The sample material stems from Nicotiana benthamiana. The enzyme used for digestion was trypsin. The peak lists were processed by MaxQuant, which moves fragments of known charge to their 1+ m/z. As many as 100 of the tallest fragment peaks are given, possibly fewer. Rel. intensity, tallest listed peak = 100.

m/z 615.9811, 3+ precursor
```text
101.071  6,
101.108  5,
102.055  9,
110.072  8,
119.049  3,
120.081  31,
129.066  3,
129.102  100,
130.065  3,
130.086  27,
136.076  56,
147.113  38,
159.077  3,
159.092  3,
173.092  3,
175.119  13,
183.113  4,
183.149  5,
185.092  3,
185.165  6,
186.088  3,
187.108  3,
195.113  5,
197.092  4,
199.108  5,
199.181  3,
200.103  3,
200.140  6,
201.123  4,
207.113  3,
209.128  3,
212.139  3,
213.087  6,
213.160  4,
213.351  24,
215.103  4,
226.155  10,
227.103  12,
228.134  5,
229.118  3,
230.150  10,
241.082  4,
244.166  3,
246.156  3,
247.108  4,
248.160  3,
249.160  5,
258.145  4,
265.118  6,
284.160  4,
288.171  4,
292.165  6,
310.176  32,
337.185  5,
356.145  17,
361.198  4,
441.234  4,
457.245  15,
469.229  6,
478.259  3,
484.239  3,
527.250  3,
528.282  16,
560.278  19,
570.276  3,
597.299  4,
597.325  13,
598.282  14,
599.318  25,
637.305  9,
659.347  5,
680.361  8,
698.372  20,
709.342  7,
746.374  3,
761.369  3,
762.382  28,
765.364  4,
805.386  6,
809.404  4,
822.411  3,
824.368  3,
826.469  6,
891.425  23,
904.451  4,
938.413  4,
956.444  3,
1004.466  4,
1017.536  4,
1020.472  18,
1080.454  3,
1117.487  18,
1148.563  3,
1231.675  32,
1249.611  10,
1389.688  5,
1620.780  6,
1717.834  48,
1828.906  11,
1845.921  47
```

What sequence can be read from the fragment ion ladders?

Precursor neutral mass is 1844.921 Da (m/z 615.9811, charge state 3+).

y series, reading in from the C-terminus, initial value water plus a proton (19.018):
y1 147.113: +128.095 = K
y2 310.176: +163.063 = Y
y3 457.245: +147.069 = F
y4 528.282: +71.037 = A
y5 599.318: +71.036 = A
y6 762.382: +163.064 = Y
y7 891.425: +129.043 = E
y8 1020.472: +129.047 = E
y9 1148.563: +128.091 = K
y10 1249.611: +101.048 = T
y? 1620.780: +371.169 = a gap, left open
y? 1717.834: +97.054 = P
Subtract the last y ion from the whole peptide (MH+): 128.09 = K

b series, reading in from the N-terminus, initial value a proton (1.007):
b2 226.155: +225.148 = a gap that could be K + P
b4 484.239: +258.084 = perhaps E + E
b5 597.325: +113.086 = L/I
b6 698.372: +101.047 = T
b7 826.469: +128.097 = K
b? 1389.688: +563.219 = a gap, left open
Gap between the last b ion and the whole peptide (MH+, less water): 438.23 = a gap, left open

Partial sequence: KP[258.084]LTKEEYAAFYK. Read L as L or I.

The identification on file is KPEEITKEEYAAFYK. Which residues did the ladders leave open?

Gap 258.084 -> EE (258.085)
Its calculated mass is 1844.920 Da, and the precursor gives 1844.921.

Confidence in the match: confident, 99%
Peak assignments: 129.102 (y1-H2O); 136.076 (Y immonium); 1717.834 (y14); 1845.921 (precursor); 147.113 (y1); 310.176 (y2); 120.081 (F immonium); 762.382 (y6); 130.086 (y1-NH3); 599.318 (y5); 891.425 (y7); 698.372 (b6); 1020.472 (y8); 356.145 (internal PEE); 528.282 (y4); 457.245 (y3); 597.325 (b5); 227.103 (internal PE); 226.155 (b2); 230.150 (internal TK); 1249.611 (y10); 102.055 (E immonium); 680.361 (b6-H2O); 826.469 (b7); 469.229 (internal PEEI); 1620.780 (y13); 292.165 (y2-H2O); 337.185 (b3-H2O); 101.108 (a1); 199.108 (internal PE-CO); 1389.688 (b12); 258.145 (internal KE); 212.139 (internal TK-H2O); 484.239 (b4); 478.259 (b8++); 1148.563 (y9); 746.374 (y12++); 209.128 (b2-NH3); 570.276 (internal PEEIT)